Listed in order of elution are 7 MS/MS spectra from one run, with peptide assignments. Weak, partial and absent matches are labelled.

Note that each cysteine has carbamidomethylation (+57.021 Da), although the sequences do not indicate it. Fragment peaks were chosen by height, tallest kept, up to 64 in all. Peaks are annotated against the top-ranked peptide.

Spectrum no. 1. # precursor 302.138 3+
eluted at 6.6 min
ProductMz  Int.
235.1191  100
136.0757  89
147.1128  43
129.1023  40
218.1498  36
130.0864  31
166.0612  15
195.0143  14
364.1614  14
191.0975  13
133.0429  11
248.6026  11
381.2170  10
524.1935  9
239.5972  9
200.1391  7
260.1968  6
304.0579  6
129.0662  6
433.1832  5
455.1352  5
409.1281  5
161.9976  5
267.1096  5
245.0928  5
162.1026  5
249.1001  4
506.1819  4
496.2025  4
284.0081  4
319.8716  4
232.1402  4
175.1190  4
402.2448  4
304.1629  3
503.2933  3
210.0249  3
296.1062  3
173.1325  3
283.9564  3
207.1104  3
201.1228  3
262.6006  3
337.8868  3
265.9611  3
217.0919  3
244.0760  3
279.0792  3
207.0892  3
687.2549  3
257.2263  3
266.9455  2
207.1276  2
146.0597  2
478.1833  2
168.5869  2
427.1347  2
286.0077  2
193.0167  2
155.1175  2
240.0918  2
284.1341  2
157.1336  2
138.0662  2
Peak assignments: no ion series assigned
Putative peptide: no confident match
Measured neutral mass: 903.392 Da

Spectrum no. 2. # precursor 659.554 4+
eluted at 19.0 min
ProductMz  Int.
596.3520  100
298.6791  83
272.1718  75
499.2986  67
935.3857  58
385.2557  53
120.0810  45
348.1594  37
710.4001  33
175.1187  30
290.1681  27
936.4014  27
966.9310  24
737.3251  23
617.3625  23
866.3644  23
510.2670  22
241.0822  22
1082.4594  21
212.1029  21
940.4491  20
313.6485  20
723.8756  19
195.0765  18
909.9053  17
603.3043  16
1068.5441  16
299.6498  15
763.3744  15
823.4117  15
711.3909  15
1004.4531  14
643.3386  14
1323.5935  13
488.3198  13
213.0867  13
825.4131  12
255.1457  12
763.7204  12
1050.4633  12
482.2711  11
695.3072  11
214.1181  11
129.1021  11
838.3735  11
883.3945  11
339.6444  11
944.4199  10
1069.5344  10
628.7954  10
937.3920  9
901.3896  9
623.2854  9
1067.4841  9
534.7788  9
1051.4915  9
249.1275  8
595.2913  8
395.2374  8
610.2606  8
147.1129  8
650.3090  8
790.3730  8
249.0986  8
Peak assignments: no ion series assigned
Putative peptide: none found
Measured neutral mass: 2634.187 Da

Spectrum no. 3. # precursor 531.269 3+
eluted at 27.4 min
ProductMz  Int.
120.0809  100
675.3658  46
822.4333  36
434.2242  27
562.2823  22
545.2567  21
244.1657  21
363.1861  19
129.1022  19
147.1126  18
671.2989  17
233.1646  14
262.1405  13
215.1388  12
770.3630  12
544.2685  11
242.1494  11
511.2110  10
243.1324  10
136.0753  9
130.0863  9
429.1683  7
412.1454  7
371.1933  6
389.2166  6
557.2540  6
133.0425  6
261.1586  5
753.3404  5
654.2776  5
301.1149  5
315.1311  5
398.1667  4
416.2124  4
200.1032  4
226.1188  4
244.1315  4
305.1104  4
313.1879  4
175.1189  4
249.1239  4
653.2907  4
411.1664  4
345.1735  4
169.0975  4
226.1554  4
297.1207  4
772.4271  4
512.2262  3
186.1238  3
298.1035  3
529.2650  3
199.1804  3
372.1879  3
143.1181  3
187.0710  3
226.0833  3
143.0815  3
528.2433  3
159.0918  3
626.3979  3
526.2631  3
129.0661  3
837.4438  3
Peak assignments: 147.1126 (y(1) +K) | 262.1405 (y(2) +D) | 363.1861 (y(3) +T) | 434.2242 (y(4) +A) | 562.2823 (y(5) +Q) | 675.3658 (y(6) +L) | 822.4333 (y(7) +F) | 243.1324 (b(2) +LE) | 371.1933 (b(3) +Q) | 557.2540 (b(5) +GE) | 671.2989 (b(6) +N) | 770.3630 (b(7) +V) | 129.1022 (y(1)-H2O) | 130.0863 (y(1)-NH3) | 244.1315 (y(2)-H2O) | 345.1735 (y(3)-H2O) | 416.2124 (y(4)-H2O) | 544.2685 (y(5)-H2O) | 545.2567 (y(5)-NH3) | 653.2907 (b(6)-H2O) | 654.2776 (b(6)-NH3) | 753.3404 (b(7)-NH3) | 215.1388 (a(2)) | 187.0710 (int GE) | 200.1032 (int QA) | 233.1646 (int FL-CO) | 242.1494 (int LQ) | 261.1586 (int FL) | 297.1207 (int EQG-H2O) | 301.1149 (int GEN) | 313.1879 (int LQA) | 315.1311 (int EQG) | 389.2166 (int FLQ) | 120.0809 (imm(F))
Putative peptide: LEQGENVFLQATDK 0.99
Bonds covered: 11 of 13 | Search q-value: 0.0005 | Measured neutral mass: 1590.785 Da

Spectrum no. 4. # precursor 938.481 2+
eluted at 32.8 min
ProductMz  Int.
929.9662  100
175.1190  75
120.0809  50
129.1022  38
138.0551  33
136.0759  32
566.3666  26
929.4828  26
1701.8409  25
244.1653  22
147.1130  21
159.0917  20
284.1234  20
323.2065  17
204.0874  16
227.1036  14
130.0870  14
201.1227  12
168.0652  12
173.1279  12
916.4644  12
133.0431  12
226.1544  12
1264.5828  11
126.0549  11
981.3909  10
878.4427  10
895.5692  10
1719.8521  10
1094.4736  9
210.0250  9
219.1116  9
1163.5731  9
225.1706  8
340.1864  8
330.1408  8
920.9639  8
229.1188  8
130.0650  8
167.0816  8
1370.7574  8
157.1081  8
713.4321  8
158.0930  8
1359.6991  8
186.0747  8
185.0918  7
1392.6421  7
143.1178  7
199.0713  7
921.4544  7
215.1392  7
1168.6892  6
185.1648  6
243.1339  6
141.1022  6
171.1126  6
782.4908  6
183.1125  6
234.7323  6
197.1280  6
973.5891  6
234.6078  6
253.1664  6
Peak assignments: 175.1190 (y(1) +R) | 981.3909 (y(9)) | 1094.4736 (y(10) +I) | 1264.5828 (y(12) +GI) | 1392.6421 (y(13) +Q) | 1719.8521 (y(16) +LTL) | 782.4908 (b(7)) | 895.5692 (b(8) +I) | 1168.6892 (b(10) +SW) | 1701.8409 (b(16)) | 157.1081 (y(1)-H2O) | 158.0930 (y(1)-NH3) | 330.1408 (y(3)-NH3) | 253.1664 (b(2)-NH3) | 929.4828 (precursor-H2O++) | 929.9662 (precursor-NH3++) | 133.0431 (imm(C(cam))) | 159.0917 (imm(W))
Putative peptide: RLTLQGIISWGSGCGDR 0.90
Bonds covered: 7 of 16 | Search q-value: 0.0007 | Measured neutral mass: 1874.947 Da

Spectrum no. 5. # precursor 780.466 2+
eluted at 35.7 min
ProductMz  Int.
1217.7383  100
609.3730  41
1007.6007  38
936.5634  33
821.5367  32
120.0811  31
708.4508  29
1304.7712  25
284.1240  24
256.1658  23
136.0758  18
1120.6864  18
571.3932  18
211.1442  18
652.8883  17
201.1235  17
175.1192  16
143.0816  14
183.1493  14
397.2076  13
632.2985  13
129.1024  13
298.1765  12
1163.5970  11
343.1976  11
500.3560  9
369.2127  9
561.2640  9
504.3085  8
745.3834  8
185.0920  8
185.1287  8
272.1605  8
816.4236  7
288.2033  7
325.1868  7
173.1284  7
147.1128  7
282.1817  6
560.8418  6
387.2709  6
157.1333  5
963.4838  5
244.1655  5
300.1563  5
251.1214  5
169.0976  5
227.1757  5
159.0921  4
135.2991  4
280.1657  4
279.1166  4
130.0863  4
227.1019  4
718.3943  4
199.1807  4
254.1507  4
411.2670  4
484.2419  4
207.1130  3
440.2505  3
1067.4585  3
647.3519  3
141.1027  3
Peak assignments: 175.1192 (y(1) +R) | 288.2033 (y(2) +L) | 387.2709 (y(3) +V) | 500.3560 (y(4) +L) | 571.3932 (y(5) +A) | 708.4508 (y(6) +H) | 821.5367 (y(7) +L) | 936.5634 (y(8) +D) | 1007.6007 (y(9) +A) | 504.3085 (y(9)++) | 1120.6864 (y(10) +L) | 560.8418 (y(10)++) | 1217.7383 (y(11) +P) | 609.3730 (y(11)++) | 1304.7712 (y(12) +S) | 652.8883 (y(12)++) | 143.0816 (b(2) +AA) | 256.1658 (b(3) +L) | 343.1976 (b(4) +S) | 440.2505 (b(5) +P) | 325.1868 (b(4)-H2O) | 157.1333 (int AL-CO) | 173.1284 (int LS-CO) | 183.1493 (int PL-CO) | 185.0920 (int SP) | 185.1287 (int AL) | 201.1235 (int LS) | 211.1442 (int PL) | 254.1507 (int ALS-H2O) | 272.1605 (int ALS) | 280.1657 (int LSP-H2O) | 282.1817 (int PLA) | 298.1765 (int LSP) | 300.1563 (int LAD) | 369.2127 (int ALSP) | 397.2076 (int PLAD) | 647.3519 (int PLADLH)
Putative peptide: AALSPLADLHALVLR 0.99
Bonds covered: 13 of 14 | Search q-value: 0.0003 | Measured neutral mass: 1558.917 Da

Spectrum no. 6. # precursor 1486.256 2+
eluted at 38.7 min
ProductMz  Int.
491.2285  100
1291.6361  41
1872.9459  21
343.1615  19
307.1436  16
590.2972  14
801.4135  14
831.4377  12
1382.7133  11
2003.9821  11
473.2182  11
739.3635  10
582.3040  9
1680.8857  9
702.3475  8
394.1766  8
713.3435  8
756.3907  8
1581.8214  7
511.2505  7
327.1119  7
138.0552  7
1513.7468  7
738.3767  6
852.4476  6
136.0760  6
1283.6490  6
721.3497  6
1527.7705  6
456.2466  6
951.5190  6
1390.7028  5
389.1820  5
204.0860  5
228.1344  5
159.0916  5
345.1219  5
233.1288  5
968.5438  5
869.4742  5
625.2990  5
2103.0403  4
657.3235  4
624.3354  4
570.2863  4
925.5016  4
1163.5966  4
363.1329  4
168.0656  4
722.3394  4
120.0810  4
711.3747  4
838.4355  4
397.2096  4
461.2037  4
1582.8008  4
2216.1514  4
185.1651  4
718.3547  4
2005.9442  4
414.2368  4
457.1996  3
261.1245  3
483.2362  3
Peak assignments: 307.1436 (y(2) +CK) | 394.1766 (y(3) +S) | 491.2285 (y(4) +P) | 590.2972 (y(5) +V) | 718.3547 (y(6) +Q) | 831.4377 (y(7) +L) | 1291.6361 (y(11)) | 1390.7028 (y(12) +V) | 1527.7705 (y(13) +H) | 1872.9459 (y(16) +PTF) | 2003.9821 (y(17) +M) | 2103.0403 (y(18) +V) | 2216.1514 (y(19) +L) | 228.1344 (b(2) +LN) | 343.1615 (b(3) +D) | 456.2466 (b(4) +L) | 570.2863 (b(5) +N) | 657.3235 (b(6) +S) | 756.3907 (b(7) +V) | 869.4742 (b(8) +L) | 968.5438 (b(9) +V) | 1581.8214 (b(14)) | 1680.8857 (b(15) +V) | 473.2182 (y(4)-H2O) | 738.3767 (b(7)-H2O) | 739.3635 (b(7)-NH3) | 852.4476 (b(8)-NH3) | 951.5190 (b(9)-NH3) | 327.1119 (int PSC-H2O) | 345.1219 (int PSC) | 414.2368 (int LNSV) | 461.2037 (int PFTD) | 483.2362 (int PTFH) | 582.3040 (int PTFHV) | 702.3475 (int PFTDLQ) | 120.0810 (imm(F))
Putative peptide: LNDLNSVLVMPTFHVPFTDLQVPSCK 0.99
Bonds covered: 18 of 25 | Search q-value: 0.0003 | Measured neutral mass: 2970.497 Da

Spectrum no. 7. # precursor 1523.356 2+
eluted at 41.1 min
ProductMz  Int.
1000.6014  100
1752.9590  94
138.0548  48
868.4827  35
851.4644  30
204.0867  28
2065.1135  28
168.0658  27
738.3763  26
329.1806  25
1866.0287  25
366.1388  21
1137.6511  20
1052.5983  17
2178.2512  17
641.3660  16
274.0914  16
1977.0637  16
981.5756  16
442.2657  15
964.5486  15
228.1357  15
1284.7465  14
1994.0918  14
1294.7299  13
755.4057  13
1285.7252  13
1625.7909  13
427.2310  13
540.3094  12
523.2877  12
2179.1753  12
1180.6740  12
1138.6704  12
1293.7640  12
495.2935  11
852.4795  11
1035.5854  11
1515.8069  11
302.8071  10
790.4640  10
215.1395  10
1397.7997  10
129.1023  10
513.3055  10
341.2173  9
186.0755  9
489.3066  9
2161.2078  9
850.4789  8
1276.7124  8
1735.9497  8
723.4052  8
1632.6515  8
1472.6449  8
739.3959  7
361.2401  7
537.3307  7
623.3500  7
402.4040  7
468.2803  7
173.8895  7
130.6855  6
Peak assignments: 361.2401 (y(3) +TLK) | 489.3066 (y(4) +Q) | 790.4640 (y(7) +TSL) | 1000.6014 (y(9) +PL) | 1137.6511 (y(10) +H) | 1284.7465 (y(11) +F) | 1397.7997 (y(12) +L) | 1752.9590 (y(15) +PEE) | 1866.0287 (y(16) +L) | 1994.0918 (y(17) +Q) | 2065.1135 (y(18) +A) | 2178.2512 (y(19) +L) | 215.1395 (b(2) +TL) | 329.1806 (b(3) +N) | 442.2657 (b(4) +L) | 513.3055 (b(5) +A) | 641.3660 (b(6) +Q) | 755.4057 (b(7) +N) | 868.4827 (b(8) +L) | 981.5756 (b(9) +L) | 1052.5983 (b(10) +A) | 1180.6740 (b(11) +Q) | 1293.7640 (b(12) +L) | 129.1023 (y(1)-H2O) | 1735.9497 (y(15)-NH3) | 1977.0637 (y(17)-NH3) | 2161.2078 (y(19)-NH3) | 495.2935 (b(5)-H2O) | 623.3500 (b(6)-H2O) | 738.3763 (b(7)-NH3) | 850.4789 (b(8)-H2O) | 851.4644 (b(8)-NH3) | 964.5486 (b(9)-NH3) | 1035.5854 (b(10)-NH3) | 1276.7124 (b(12)-NH3) | 228.1357 (int LN) | 341.2173 (int LNL) | 427.2310 (int NLAQ)
Putative peptide: TLNLAQNLLAQLPEELFHPLTSLQTLK 0.99
Bonds covered: 18 of 26 | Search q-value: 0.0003 | Measured neutral mass: 3044.697 Da

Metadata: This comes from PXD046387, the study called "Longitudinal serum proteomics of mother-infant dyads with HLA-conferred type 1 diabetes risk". The sample was obtained from Homo sapiens. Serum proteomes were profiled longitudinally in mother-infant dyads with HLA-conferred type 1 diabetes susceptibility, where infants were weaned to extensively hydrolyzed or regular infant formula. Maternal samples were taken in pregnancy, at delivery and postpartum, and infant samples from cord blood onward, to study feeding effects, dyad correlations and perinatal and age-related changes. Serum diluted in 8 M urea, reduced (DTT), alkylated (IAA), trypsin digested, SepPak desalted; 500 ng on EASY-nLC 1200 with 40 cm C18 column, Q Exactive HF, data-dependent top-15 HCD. Recorded for this sample: material: cord blood serum; clinical group: HLA-conferred type 1 diabetes risk; time: birth. Digestion of the proteins employed trypsin. Spectra were recorded on Q Exactive HF using HCD fragmentation.